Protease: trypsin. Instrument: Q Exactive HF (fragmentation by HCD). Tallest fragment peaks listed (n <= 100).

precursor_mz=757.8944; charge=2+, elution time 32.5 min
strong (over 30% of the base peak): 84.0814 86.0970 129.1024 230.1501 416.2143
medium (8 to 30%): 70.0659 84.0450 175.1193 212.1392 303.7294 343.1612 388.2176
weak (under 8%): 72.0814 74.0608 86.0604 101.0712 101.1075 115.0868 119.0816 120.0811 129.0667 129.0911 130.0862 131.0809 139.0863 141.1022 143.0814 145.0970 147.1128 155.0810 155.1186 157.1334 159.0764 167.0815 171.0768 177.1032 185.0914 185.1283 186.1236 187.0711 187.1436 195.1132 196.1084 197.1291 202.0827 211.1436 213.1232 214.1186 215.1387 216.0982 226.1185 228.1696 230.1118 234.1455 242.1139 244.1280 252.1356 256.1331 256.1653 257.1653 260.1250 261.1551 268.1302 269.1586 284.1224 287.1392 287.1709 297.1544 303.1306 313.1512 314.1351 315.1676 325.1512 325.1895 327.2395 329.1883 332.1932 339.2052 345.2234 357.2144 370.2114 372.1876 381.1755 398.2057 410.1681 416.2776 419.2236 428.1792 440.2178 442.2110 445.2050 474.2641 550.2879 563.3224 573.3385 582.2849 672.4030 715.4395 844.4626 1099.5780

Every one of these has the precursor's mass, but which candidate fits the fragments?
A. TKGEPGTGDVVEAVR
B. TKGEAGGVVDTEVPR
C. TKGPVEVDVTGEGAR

A
The b and y ions that match come to 11 for A, 6 for B and 3 for C.

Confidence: very high
Ions assigned: 175.1193 y1; 345.2234 y3; 474.2641 y4; 573.3385 y5; 672.4030 y6; 844.4626 y8; 1099.5780 y11; 550.2879 y11++; 230.1501 b2; 287.1709 b3; 416.2143 b4; 257.1653 y2-NH3; 212.1392 b2-H2O; 213.1232 b2-NH3; 269.1586 b3-H2O; 398.2057 b4-H2O; 74.0608 a1; 388.2176 a4; 216.0982 GTG internal; 284.1224 GEP internal; 297.1544 KGE-H2O internal; 313.1512 PGTG internal; 315.1676 KGE internal; 428.1792 PGTGD internal; 70.0659 P immonium; 72.0814 V immonium; 84.0450 E-H2O immonium; 84.0814 K-NH3 immonium; 101.1075 K immonium
Probable second peptide in the scan: AAITNSPEM[Oxidation]YSANK [z=2] - 143.0814 b2; 147.1128 y1; 256.1653 b3; 261.1551 y2; 332.1932 y3; 357.2144 b4; 419.2236 y4; 582.2849 y5